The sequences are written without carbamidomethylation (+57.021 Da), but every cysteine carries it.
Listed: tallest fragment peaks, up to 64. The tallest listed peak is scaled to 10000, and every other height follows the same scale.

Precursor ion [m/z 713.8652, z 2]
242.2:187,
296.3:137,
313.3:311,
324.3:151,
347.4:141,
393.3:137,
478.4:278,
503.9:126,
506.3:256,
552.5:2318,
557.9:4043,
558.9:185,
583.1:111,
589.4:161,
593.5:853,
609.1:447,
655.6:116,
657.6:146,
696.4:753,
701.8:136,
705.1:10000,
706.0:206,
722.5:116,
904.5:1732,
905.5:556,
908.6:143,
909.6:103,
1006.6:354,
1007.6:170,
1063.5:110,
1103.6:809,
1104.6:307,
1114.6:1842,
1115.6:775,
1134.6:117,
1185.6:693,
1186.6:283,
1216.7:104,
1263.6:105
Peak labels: 609.1 (y5) | 705.1 (p-H2O^2+)
Proposed peptide: SVGFQSVLDM(ox)LSK
Certainty: probable
PTMs: oxidation on M10
Elemental formula: C62H103N15O21S
Calculated mass: 1425.7174 Da
Precursor mass error: -1.1 ppm
Share of listed intensity explained: 35%
Organism: Magallana gigas
Observed mass: 1425.716 Da
Residues whose order the peaks leave open: S1-L8, D9-K13

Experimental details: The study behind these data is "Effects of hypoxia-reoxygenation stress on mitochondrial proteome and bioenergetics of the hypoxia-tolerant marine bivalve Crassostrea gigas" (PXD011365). Species of origin: Magallana gigas. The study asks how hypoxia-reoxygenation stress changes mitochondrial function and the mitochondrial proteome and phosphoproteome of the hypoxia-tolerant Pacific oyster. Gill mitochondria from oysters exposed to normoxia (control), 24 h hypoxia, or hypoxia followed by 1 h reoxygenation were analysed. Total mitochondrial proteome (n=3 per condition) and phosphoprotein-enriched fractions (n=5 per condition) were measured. Conditions of this sample: material: gill mitochondria; extract: phosphoprotein-enriched mitochondrial proteins. Digested with trypsin. Fragment ions were generated by CID. Fragment masses are of low resolution, good to about 0.5 m/z.